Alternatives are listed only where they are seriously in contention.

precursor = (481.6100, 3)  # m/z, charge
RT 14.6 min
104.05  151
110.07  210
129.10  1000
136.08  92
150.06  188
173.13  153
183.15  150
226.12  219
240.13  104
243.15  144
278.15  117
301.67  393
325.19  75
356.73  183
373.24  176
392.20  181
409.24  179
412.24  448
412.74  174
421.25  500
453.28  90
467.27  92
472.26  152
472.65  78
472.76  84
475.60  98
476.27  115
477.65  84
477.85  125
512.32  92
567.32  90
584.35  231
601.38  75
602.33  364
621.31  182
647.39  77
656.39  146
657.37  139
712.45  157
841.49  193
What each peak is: 104.05 -> imm. M | 150.06 -> y1 | 243.15 -> internal-NK | 278.15 -> y2 | 301.67 -> y5^2+ | 325.19 -> internal-PIN | 356.73 -> b6^2+ | 392.20 -> y3 | 412.24 -> b7-H2O^2+ | 412.74 -> b7-NH3^2+ | 421.25 -> b7^2+ | 453.28 -> internal-PINK | 475.60 -> prec-H2O^3+ | 567.32 -> b5-NH3 | 584.35 -> b5 | 602.33 -> y5 | 647.39 -> b11^2+ | 712.45 -> b6 | 841.49 -> b7
Candidate peptides:
#1 KRVAEKEPINKM (almost certain, 99%)
Mods: none
Molecular formula: C62H111N19O18S
Explained intensity: 51%
Protein match: Active breakpoint cluster region-related protein (ABR, Q12979)
Position in protein: 780-791
Protein's organism: Homo sapiens
Measured neutral mass: 1441.808 Da
Peptide ends: one end was not made by the enzyme

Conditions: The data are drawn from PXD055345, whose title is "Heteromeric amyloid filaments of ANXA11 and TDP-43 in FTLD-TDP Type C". Sampled organism(s): Homo sapiens. The proteins had been digested by chymotrypsin. Fragmentation: HCD; instrument: Q Exactive Plus.